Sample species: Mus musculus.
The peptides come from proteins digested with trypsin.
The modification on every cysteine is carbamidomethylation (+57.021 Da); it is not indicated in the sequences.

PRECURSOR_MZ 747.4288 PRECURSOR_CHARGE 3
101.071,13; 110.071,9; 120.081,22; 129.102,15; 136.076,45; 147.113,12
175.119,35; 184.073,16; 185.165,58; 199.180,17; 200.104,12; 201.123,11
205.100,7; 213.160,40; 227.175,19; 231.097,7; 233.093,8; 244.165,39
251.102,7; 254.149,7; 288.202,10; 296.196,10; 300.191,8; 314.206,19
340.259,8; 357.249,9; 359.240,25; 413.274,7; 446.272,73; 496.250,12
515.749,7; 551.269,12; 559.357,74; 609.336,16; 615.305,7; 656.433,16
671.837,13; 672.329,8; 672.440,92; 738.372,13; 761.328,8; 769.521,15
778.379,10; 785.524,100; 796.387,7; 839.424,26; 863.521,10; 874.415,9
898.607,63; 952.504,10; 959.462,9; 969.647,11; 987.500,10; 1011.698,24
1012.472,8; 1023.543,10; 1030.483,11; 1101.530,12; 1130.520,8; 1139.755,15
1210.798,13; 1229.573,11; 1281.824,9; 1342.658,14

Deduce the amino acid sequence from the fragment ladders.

The precursor has m/z 747.4288 and charge 3+, which gives a neutral mass of 2239.265 Da.

The y ladder begins at 19.018 (water plus a proton) and is read from the C-terminus:
y1 175.119: +156.101 = R
y2 288.202: +113.083 = L/I
y3 359.240: +71.038 = A
y4 446.272: +87.032 = S
y5 559.357: +113.085 = L/I
y6 672.440: +113.083 = L/I
y7 785.524: +113.084 = L/I
y8 898.607: +113.083 = L/I
y9 1011.698: +113.091 = L/I
y10 1139.755: +128.057 = Q
y11 1210.798: +71.043 = A
y12 1281.824: +71.026 = A
Subtracting the last y ion from MH+: 958.45 = a gap, not read here

Series: b; read from: N-terminus; start: a proton (1.007):
b2 213.160: +212.153 = a gap consistent with L/I + V
b3 314.206: +101.046 = T
b? 796.387: +482.181 = a gap, not read here
b? 959.462: +163.075 = Y
b? 1030.483: +71.021 = A
b? 1101.530: +71.047 = A
b? 1229.573: +128.043 = Q
b? 1342.658: +113.085 = L/I

Combined: <212.153>T<482.181>YAAQLLLLLSALR. These steps give only the mass of each gap. I and L are not distinguished.

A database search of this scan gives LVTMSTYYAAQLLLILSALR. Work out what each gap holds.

212.153: LV, 212.152 by calculation
482.181: MSTY, 482.184 by calculation
Peptide mass: 2239.265 Da (calculated).

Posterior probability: 0.99
Assignments: 175.12 (y1), 288.20 (y2), 359.24 (y3), 446.27 (y4), 559.36 (y5), 672.44 (y6), 785.52 (y7), 898.61 (y8), 1011.70 (y9), 1139.76 (y10), 1210.80 (y11), 1281.82 (y12), 213.16 (b2), 314.21 (b3), 796.39 (b7), 959.46 (b8), 1030.48 (b9), 1101.53 (b10), 1229.57 (b11), 1342.66 (b12), 296.20 (b3-H2O), 778.38 (b7-H2O), 1012.47 (b9-H2O), 185.17 (a2), 199.18 (internal LL-CO), 200.10 (internal AQ), 201.12 (internal VT), 205.10 (internal TM-CO), 227.18 (internal LL), 233.09 (internal TM), 340.26 (internal LLL), 101.07 (immonium Q), 136.08 (immonium Y)